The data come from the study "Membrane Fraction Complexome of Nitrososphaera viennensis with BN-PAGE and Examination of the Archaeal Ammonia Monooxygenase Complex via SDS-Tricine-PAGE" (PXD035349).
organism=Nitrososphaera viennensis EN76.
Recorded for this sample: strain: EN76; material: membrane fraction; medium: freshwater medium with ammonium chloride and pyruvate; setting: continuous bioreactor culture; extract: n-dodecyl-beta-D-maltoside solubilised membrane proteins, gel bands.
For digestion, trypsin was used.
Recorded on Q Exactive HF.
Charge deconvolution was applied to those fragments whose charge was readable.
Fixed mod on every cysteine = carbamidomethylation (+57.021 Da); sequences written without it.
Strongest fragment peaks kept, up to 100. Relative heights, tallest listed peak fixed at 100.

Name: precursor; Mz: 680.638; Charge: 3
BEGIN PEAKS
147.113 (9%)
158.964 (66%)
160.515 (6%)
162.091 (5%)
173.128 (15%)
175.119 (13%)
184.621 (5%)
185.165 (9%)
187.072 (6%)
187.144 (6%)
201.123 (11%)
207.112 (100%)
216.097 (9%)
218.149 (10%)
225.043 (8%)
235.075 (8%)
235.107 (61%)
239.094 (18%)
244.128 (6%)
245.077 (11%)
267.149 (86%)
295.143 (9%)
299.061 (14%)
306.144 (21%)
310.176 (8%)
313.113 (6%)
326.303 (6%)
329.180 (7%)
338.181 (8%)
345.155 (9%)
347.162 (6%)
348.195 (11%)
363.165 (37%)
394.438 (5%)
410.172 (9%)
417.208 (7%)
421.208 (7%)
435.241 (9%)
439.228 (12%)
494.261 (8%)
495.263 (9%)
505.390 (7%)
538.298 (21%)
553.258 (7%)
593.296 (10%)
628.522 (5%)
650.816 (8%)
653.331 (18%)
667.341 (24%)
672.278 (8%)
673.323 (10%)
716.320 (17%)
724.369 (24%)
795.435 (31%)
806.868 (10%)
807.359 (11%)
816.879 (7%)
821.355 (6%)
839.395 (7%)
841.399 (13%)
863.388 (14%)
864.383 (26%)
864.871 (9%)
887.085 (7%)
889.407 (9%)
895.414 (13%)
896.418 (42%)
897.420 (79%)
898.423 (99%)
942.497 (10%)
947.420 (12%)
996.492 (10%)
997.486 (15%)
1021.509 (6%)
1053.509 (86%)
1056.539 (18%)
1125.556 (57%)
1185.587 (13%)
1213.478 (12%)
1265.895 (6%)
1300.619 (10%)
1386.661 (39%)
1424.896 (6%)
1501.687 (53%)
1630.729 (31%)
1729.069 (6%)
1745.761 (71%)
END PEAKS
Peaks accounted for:
* 175.119 = y1 +R
* 338.181 = y2 +Y
* 439.228 = y3 +T
* 538.298 = y4 +V
* 667.341 = y5 +E
* 795.435 = y6 +K
* 942.497 = y7 +F
* 1056.539 = y8 +N
* 1185.587 = y9 +E
* 593.296 = y9++
* 1300.619 = y10 +N(+0.98)
* 650.816 = y10++
* 1501.687 = y12 +NS
* 1630.729 = y13 +E
* 1745.761 = y14 +D
* 295.143 = b2 +FF
* 410.172 = b3 +D
* 806.868 = y13-H2O++
* 807.359 = y13-NH3++
* 864.383 = y14-H2O++
* 864.871 = y14-NH3++
* 267.149 = a2
Best hit: FFDENSN(+0.98)ENFKEVTYR, 0.90; FFDEN(+0.98)SNENFKEVTYR, 0.10
The site of the modification is ambiguous.
Chemical formula: C91H126N22O32; Explained intensity: 29%; Bond coverage: 13 of 15; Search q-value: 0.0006; Source protein: Uncharacterized protein (NVIE_028080, A0A060HKP0); Protein positions: 69-84; Taxon: Nitrososphaera viennensis; Residues the ladder does not order: N5-S6